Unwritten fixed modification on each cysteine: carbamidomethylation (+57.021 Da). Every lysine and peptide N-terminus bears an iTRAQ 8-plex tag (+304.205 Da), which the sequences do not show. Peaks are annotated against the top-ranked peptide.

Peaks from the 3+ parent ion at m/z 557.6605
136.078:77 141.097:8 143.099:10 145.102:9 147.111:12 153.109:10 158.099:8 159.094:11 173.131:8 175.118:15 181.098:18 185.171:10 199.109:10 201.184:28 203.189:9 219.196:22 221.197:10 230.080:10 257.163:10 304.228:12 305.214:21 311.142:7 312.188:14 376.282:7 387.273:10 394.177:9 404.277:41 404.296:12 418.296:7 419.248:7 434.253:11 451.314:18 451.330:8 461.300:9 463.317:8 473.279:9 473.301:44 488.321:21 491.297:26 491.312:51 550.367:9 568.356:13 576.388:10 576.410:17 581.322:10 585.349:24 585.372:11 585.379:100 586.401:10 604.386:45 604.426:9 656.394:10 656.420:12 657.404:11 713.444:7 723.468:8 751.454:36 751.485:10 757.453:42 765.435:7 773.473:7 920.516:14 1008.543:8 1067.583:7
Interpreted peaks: 175.118 is y1 | 387.273 is y3 | 488.321 is y4 | 585.372 is y5 | 656.420 is y6 | 757.453 is y7 | 920.516 is y8 | 1067.583 is y9 | 404.277 is b1 | 491.312 is b2 | 604.386 is b3 | 751.454 is b4 | 257.163 is y2-NH3 | 568.356 is y5-NH3 | 473.301 is b2-H2O | 376.282 is a1 | 463.317 is a2 | 576.410 is a3 | 723.468 is a4 | 181.098 is internal PT-H2O | 199.109 is internal PT | 136.078 is immonium Y | 305.214 is tag ion
Proposed sequence: VSIFYTAPTLVR
Confidence: 0.99
Calculated monoisotopic mass: 1669.9710 Da
Neutral mass: 1669.960 Da
Order not fixed by the main ion series: L10-V11

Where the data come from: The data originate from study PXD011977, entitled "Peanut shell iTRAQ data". The sample was obtained from Arachis hypogaea. Sample details: run type: fraction series; material: shell; extract: high-pH reversed-phase peptide fraction; itraq channels: mixed treatment conditions. The proteins underwent trypsin digestion. The measurements were made on TripleTOF 5600.